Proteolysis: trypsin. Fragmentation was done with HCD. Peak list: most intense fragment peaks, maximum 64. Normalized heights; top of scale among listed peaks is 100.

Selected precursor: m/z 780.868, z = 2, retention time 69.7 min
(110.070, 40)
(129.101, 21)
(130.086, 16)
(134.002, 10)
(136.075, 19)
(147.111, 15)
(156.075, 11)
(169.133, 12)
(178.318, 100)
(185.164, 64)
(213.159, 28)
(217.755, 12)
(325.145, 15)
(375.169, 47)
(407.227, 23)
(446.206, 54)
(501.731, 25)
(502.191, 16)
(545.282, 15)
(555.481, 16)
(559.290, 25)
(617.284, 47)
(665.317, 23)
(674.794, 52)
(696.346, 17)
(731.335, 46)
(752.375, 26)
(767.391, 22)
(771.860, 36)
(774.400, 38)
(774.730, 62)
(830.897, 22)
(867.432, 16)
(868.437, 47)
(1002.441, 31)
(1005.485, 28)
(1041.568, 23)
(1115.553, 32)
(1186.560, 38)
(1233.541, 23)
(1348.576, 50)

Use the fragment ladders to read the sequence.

Neutral mass 1559.721 Da (precursor m/z 780.868, 2+).

The y ions, taken from the C-terminus, build up from water plus a proton (19.018):
y1 147.111: +128.093 = K
y2 375.169: +228.058 = C(+125.05)
y3 446.206: +71.037 = A
y4 559.290: +113.084 = L/I
y5 696.346: +137.056 = H
y6 767.391: +71.045 = A
y7 868.437: +101.046 = T
y8 1005.485: +137.048 = H
y9 1233.541: +228.056 = C(+125.05)
y10 1348.576: +115.035 = D
MH+ exceeds the last y ion by 212.15, corresponding to tentatively L/I + V, order unknown

b-ion ladder, read starting at the N-terminus, from a single proton (1.007):
b2 213.159: +212.152 = tentatively L/I + V, order unknown
b ion 1002.441: +789.282 = an unread stretch
b ion 1186.560: +184.119 = tentatively A + L/I, order unknown
How far from the last b ion to MH+ minus water? 356.16 = tentatively C(+125.05) + K, order unknown

What the steps support is [212.152 Da]DC[+125.0477]HTAHLAC[+125.0477]K; they leave the rest open. Read L as L or I.

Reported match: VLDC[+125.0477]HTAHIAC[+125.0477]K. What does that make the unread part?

VL accounts for the 212.152 gap (calc. 212.152).
Peptide mass: 1559.722 Da (calculated).

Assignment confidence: 0.99
Marked peaks: imm. H at 110.070, y1-H2O at 129.101, y1-NH3 at 130.086, y1 at 147.111, a2 at 185.164, b2 at 213.159, y2 at 375.169, y3 at 446.206, b8^2+ at 501.731, y4 at 559.290, y9^2+ at 617.284, y10^2+ at 674.794, y5 at 696.346, y11^2+ at 731.335, y6 at 767.391, precursor-H2O^2+ at 771.860, y7 at 868.437, b8 at 1002.441, y8 at 1005.485, b10 at 1186.560, y9 at 1233.541, y10 at 1348.576